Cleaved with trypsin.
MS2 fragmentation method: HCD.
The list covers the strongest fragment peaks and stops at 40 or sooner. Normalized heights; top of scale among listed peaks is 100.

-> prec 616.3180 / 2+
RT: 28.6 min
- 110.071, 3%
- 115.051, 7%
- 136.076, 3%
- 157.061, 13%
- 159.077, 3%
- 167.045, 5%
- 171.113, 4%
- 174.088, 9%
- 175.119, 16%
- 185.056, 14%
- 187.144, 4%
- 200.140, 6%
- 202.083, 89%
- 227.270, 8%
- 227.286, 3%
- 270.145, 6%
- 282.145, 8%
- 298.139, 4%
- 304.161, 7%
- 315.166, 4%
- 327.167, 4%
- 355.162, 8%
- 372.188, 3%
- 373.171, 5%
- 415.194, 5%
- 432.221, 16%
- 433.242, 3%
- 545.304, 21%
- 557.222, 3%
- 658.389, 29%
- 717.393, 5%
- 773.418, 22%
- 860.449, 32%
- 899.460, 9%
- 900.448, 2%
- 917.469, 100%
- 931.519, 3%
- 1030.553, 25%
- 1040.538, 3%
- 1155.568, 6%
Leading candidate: SNLGSDLIQER - 0.99
PTMs: none | Chemical formula: C50H86N16O20 | Calculated mass: 1230.6204 Da | Intensity explained: 82% | Bond coverage: 9 of 10 | Cleavage: one end was not made by the enzyme
Assignments:
175.119 y1
304.161 y2
432.221 y3
545.304 y4
658.389 y5
773.418 y6
860.449 y7
917.469 y8
1030.553 y9
202.083 b2
315.166 b3
372.188 b4
415.194 y3-NH3
899.460 y8-H2O
900.448 y8-NH3
185.056 b2-NH3
298.139 b3-NH3
355.162 b4-NH3
557.222 b6-NH3
174.088 a2
171.113 internal-LG
373.171 internal-LGSD